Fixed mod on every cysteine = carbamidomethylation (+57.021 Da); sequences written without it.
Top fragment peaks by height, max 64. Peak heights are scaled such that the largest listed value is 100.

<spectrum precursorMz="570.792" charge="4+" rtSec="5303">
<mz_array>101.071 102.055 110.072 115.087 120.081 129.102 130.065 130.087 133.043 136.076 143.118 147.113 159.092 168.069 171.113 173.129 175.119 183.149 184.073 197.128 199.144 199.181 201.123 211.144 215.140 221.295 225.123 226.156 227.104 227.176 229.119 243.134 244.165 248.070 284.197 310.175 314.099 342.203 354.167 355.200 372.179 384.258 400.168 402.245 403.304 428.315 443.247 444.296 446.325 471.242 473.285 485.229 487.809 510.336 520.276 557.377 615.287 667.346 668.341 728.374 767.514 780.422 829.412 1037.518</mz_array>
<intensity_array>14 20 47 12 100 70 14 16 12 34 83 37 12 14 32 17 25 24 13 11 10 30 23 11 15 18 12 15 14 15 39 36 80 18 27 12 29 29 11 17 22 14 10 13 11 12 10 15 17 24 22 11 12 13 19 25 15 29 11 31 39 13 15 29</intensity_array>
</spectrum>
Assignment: GLLLSCIEDKNPCIFFEPK - high, 90%
Chemical formula: C103H162N24O30S2 | Monoisotopic mass: 2279.1330 Da | Intensity explained: 40% | Bond coverage: 8 of 18 | Source protein: 2-oxoisovalerate dehydrogenase subunit beta, mitochondrial (BCKDHB, P21953) | Protein positions: 223-241 | Neutral mass: 2279.139 Da
Assignments: imm(F) 120.081 | a2 143.118 | y2 244.165 | y1-H2O 129.102 | y1 147.113 | b2 171.113 | y5 667.346 | y8 1037.518 | b3 284.197 | imm(E) 102.055 | y4 520.276 | y3-H2O 355.200 | y1-NH3 130.087 | y2-H2O 226.156 | y6 780.422 | imm(C(cam)) 133.043

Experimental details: Sample organism: Homo sapiens. Recorded for this sample: material: liver tissue; method: LC-MS/MS, Q Exactive HF. Peptides were produced with trypsin as the protease. Method used for fragmentation: HCD.